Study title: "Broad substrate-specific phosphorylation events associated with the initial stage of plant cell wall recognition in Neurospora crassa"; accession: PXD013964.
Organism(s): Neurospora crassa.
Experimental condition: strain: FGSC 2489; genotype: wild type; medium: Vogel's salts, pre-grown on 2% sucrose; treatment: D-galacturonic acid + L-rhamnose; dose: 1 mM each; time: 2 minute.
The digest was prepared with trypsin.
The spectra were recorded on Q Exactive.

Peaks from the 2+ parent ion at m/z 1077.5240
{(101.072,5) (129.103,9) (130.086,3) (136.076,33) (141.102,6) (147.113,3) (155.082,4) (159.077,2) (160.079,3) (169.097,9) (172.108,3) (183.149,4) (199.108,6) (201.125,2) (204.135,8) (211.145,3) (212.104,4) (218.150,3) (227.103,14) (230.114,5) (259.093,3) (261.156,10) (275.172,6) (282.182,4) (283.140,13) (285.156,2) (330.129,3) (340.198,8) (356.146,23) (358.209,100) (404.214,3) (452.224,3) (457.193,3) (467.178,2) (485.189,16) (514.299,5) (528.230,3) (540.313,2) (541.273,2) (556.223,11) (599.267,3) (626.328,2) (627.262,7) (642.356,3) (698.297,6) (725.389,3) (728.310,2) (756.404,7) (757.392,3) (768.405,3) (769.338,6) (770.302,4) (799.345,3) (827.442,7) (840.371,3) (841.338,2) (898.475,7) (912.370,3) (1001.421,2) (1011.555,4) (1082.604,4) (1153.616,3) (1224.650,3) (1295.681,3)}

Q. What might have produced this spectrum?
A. MTPEEEAAAAAALAAGGGAGVPGGK
Confidence: confident, 99%

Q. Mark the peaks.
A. {"y1-H2O": 129.103, "y1-NH3": 130.086, "y1": 147.113, "PG internal": 155.082, "TP internal": 199.108, "y2": 204.135, "PGG internal": 212.104, "PE internal": 227.103, "EE internal": 259.093, "y3": 261.156, "AAAA internal": 285.156, "EEA internal": 330.129, "y4-H2O": 340.198, "PEE internal": 356.146, "y4": 358.209, "TPEE internal": 457.193, "PEEE internal": 485.189, "y6": 514.299, "PEEEA internal": 556.223, "PEEEAA internal": 627.262, "y8": 642.356, "y10": 756.404, "b7-H2O": 770.302, "y11": 827.442, "b8-H2O": 841.338, "y12": 898.475, "b9-H2O": 912.370, "b10": 1001.421, "y13": 1011.555, "y14": 1082.604, "y15": 1153.616, "y16": 1224.650, "y17": 1295.681}

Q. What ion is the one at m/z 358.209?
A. What appears at m/z 358.209 is y4, namely the last 4 residues (PGGK), charge 1+.

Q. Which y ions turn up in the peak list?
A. y1, y2, y3, y4, y6, y8, y10, y11, y12, y13, y14, y15, y16 and y17.

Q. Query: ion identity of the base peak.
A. That's y4 at m/z 358.209, in other words the last 4 residues (PGGK), charge 1+.